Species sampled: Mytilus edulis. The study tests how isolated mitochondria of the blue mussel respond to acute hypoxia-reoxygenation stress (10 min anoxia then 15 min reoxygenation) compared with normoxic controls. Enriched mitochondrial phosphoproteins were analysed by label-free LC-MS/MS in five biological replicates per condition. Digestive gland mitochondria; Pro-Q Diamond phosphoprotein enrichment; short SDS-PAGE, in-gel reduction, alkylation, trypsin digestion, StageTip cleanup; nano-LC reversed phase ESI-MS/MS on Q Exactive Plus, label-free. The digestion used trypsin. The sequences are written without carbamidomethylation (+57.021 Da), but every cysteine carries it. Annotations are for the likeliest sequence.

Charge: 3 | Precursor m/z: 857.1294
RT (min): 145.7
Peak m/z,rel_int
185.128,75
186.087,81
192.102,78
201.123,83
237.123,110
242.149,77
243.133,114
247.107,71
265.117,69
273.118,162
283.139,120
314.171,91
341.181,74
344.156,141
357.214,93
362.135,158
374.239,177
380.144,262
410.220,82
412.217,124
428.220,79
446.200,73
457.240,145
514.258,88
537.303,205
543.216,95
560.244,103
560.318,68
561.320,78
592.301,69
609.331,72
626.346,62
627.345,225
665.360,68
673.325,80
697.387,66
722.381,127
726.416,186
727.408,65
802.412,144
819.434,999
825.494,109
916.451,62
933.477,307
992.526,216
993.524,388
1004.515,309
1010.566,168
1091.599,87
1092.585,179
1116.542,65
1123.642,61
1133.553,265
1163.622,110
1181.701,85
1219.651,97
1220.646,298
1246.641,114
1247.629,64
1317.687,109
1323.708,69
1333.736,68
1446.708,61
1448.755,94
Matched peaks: internal AL = 185.128, internal GQ = 186.087, internal ALG = 242.149, internal LE = 243.133, b3 = 273.118, internal ANP = 283.139, internal ALE = 314.171, b4 = 344.156, y3-17 = 357.214, y3 = 374.239, y7(2+) = 410.220, internal PGQY = 446.200, b5 = 457.240, b6 = 514.258, y4 = 537.303, internal PGQYN = 560.244, b7-18 = 609.331, b7 = 627.345, y5 = 665.360, internal PGQYNL = 673.325, y6 = 722.381, b8 = 726.416, y7-17 = 802.412, y7 = 819.434, y8-17 = 916.451, y8 = 933.477, b12-17 = 993.524, y9 = 1004.515, b12 = 1010.566, y10-17 = 1116.542, b13 = 1123.642, y10 = 1133.553, y11 = 1246.641, y12 = 1317.687, b15 = 1323.708, y13 = 1446.708
Peptide candidates:
1. SGQALGLVVGGALEALEANPGQYNLK [secure, 99%]
PTMs: none
Explained intensity: 65%
Bonds covered: 18 of 25
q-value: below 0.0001
Organism: Mytilus edulis
Observed mass: 2568.366 Da
Order taken from the database: S1-Q3, V9-A12, N24-K26